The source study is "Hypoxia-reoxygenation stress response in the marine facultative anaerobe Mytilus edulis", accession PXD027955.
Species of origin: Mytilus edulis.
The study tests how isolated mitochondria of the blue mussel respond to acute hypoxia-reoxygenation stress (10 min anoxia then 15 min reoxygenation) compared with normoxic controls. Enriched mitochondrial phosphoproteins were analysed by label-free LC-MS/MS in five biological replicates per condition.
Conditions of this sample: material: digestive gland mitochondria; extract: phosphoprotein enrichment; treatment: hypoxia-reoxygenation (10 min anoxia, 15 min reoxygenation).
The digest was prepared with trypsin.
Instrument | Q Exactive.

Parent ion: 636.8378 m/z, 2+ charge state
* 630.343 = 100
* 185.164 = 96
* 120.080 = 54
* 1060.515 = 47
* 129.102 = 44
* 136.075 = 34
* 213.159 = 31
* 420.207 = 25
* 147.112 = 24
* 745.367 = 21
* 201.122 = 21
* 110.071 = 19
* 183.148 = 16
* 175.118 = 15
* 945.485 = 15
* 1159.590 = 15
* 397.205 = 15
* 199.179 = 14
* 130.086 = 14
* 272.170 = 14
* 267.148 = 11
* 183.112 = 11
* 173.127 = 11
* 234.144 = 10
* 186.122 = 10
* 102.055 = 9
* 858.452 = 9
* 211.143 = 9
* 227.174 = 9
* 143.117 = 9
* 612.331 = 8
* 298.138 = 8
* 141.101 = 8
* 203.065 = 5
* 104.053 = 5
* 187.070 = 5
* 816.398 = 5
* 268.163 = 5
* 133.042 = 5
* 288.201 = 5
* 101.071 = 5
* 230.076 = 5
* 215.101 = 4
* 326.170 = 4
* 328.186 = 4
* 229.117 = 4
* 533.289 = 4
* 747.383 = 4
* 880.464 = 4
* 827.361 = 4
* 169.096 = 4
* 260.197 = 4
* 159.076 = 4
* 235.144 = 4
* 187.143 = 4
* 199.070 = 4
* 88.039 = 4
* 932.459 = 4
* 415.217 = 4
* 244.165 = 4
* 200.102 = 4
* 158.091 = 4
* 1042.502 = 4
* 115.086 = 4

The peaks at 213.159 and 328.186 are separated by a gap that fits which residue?
The match is aspartate (D): gap 115.027, residue mass 115.027.

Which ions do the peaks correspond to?
147.112: y1 +K
234.144: y2 +S
420.207: y4 +GE
533.289: y5 +L
630.343: y6 +P
745.367: y7 +D
858.452: y8 +L
945.485: y9 +S
1060.515: y10 +D
1159.590: y11 +V
213.159: b2 +IV
328.186: b3 +D
415.217: b4 +S
129.102: y1-H2O
130.086: y1-NH3
612.331: y6-H2O
1042.502: y10-H2O
397.205: b4-H2O
185.164: a2
159.076: int(GE-CO)
173.127: int(SL-CO)
183.112: int(SL-H2O)
183.148: int(PL-CO)
187.070: int(GE)
201.122: int(SL)
203.065: int(DS)
211.143: int(PL)
215.101: int(VD)
229.117: int(LD)
268.163: int(PLG)
326.170: int(LDP)
88.039: immonium D
102.055: immonium E

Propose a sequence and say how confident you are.
IVDSLDPLGESK [99%]